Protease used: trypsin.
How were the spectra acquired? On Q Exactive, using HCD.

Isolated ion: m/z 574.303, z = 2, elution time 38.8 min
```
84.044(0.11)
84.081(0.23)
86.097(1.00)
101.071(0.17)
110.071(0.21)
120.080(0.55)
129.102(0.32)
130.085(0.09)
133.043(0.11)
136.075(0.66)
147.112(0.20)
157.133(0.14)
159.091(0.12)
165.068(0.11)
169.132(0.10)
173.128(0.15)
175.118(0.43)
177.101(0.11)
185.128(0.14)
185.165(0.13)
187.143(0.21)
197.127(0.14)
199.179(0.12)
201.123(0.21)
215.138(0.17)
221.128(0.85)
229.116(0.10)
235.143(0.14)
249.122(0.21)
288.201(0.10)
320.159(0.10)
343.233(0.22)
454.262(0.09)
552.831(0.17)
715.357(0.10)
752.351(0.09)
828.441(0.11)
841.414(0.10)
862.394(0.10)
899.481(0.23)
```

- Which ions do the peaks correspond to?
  {"immonium L/I": 86.10, "a(2)": 221.13, "immonium F": 120.08, "y(1)-H2O": 129.10, "immonium K-NH3": 84.08, "y(8)": 899.48, "y(3)": 343.23, "b(2)": 249.12, "y(1)": 147.11, "immonium Q": 101.07, "internal-PV": 197.13, "internal-AL": 185.13, "internal-AL-CO": 157.13, "y(7)": 828.44, "immonium E-H2O": 84.04, "b(3)": 320.16, "internal-PV-CO": 169.13, "y(6)": 715.36, "y(4)-NH3": 454.26, "y(1)-NH3": 130.09}

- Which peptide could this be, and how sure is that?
  TFALEDQPVK, 99%

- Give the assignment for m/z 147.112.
  m/z 147.112 is labelled y(1), which refers to the last residue (K), charge 1+.

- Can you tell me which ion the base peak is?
  For m/z 86.097, the assignment is immonium L/I: the immonium ion of leucine or isoleucine.

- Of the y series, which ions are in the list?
  y1, y3, y6, y7 and y8.

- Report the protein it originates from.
  Desmoglein-3 (DSG3, P32926), residues 525 to 534.